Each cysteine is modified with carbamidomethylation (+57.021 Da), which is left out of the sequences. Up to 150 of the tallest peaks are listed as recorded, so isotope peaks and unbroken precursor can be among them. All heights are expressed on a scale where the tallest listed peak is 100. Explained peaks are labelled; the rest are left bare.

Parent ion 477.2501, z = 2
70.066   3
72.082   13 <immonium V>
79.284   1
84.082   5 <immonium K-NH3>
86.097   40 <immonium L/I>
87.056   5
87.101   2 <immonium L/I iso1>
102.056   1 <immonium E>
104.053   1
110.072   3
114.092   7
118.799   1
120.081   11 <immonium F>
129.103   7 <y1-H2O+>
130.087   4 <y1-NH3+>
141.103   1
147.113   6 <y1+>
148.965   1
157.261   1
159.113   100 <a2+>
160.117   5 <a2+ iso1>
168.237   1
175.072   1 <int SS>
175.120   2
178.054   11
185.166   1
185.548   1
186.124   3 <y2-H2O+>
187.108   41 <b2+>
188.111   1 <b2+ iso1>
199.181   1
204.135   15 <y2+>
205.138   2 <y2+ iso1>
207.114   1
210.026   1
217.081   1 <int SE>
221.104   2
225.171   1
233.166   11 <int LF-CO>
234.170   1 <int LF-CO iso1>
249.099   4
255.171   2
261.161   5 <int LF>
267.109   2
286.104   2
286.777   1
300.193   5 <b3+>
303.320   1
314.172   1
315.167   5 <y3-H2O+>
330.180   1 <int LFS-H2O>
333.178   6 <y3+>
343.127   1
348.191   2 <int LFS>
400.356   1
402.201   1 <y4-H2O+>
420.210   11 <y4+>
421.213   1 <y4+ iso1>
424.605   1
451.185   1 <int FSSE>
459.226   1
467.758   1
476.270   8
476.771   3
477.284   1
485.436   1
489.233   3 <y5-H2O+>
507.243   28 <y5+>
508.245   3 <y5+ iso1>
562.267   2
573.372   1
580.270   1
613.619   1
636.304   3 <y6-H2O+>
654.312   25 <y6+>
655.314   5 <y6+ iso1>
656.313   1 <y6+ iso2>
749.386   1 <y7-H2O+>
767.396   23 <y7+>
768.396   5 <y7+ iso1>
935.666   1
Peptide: SVLFSSEGK (prob. 99%)
Mods: none; Matched intensity: 84%; Bond coverage: 7 of 8; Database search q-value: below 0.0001; Observed mass: 952.486 Da; Stretches of unproven order: S1-V2

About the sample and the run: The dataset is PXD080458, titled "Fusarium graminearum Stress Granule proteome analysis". Organism: Fusarium graminearum. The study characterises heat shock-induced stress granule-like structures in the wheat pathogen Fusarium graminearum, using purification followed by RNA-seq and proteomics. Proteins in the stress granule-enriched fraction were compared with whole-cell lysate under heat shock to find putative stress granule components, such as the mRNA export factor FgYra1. Recorded for this sample: extract: stress granule-enriched fraction. The peptides come from proteins digested with trypsin. Tandem mass spectra were obtained on Q Exactive.